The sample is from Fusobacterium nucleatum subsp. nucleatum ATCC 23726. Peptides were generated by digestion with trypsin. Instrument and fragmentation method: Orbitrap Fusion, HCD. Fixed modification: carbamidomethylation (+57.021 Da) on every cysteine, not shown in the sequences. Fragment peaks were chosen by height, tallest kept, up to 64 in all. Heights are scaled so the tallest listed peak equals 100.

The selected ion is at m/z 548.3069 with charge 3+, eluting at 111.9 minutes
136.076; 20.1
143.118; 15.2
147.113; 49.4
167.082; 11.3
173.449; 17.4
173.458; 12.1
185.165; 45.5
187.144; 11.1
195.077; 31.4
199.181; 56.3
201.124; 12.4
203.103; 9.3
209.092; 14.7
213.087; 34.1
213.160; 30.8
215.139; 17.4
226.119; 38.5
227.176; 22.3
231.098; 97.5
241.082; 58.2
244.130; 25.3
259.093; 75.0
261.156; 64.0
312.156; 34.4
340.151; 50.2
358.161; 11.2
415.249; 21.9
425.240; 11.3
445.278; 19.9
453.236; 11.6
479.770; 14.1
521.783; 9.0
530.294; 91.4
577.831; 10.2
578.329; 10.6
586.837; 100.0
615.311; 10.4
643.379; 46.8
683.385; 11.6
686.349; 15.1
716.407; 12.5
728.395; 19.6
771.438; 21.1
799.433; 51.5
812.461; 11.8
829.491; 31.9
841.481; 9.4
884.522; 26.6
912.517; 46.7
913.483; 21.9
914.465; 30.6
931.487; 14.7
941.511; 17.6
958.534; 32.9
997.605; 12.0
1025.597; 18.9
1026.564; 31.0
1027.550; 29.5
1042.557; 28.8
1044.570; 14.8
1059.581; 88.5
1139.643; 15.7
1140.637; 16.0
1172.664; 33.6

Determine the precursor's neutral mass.
Multiplying (m/z − 1.00728) by 3 gives a neutral mass of 1641.899 Da.

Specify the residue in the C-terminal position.
That is lysine (K).

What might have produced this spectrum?
EEVLLTEIRDALNK, 0.99

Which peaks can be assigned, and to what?
586.837 is y10^2, 231.098 is a2, 530.294 is y9^2, 1059.581 is y9, 259.093 is b2, 261.156 is y2, 241.082 is b2-H2O, 199.181 is internal LL-CO, 340.151 is b3-H2O, 147.113 is y1, 643.379 is y11^2, 185.165 is internal VL-CO, 1172.664 is y10, 958.534 is y8, 829.491 is y7, 213.160 is internal VL, 1042.557 is y9-NH3, 244.130 is y2-NH3, 227.176 is internal LL, 415.249 is y7^2, 445.278 is y4, 941.511 is y8-NH3, 215.139 is internal LT, 479.770 is y8^2, 716.407 is y6, 812.461 is y7-NH3, 453.236 is b4-H2O, 358.161 is b3, 187.144 is internal LT-CO, 578.329 is y10-NH3^2, 577.831 is y10-H2O^2, 521.783 is y9-NH3^2

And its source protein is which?
Large-conductance mechanosensitive channel (mscL, Q8RFE0), residues 125 to 138.

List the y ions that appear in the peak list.
y1, y2, y4, y6, y7, y8, y9, y10 and y11.

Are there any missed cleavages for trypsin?
1, located after R9.